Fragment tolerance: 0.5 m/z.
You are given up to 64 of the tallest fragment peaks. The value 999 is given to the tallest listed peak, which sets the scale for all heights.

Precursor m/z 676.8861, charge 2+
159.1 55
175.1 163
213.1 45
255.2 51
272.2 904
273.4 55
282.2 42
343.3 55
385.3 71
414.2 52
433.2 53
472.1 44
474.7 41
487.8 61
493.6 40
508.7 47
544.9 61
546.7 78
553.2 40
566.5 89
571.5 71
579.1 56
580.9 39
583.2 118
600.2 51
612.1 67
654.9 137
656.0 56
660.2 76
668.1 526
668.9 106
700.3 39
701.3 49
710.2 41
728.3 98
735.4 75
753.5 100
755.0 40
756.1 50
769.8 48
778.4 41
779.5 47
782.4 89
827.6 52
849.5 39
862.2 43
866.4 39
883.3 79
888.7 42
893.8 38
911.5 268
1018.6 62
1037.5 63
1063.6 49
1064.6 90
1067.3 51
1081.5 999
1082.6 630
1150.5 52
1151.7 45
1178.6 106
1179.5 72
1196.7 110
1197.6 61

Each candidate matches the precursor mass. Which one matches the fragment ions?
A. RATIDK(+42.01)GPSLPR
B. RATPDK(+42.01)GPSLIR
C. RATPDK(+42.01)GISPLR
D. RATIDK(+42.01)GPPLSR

A, that is, RATIDK(+42.01)GPSLPR.

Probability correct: 0.99
Peak identities: {"175.1": "y1", "255.2": "y2-17", "272.2": "y2", "385.3": "y3", "414.2": "a4", "668.1": "parent-18^2+", "778.4": "y7-18", "779.5": "y7-17", "911.5": "y8", "1063.6": "b10-18", "1064.6": "b10-17", "1081.5": "b10", "1082.6": "b10 M+1", "1178.6": "b11", "1179.5": "b11 M+1", "1196.7": "y11", "1197.6": "y11 M+1"}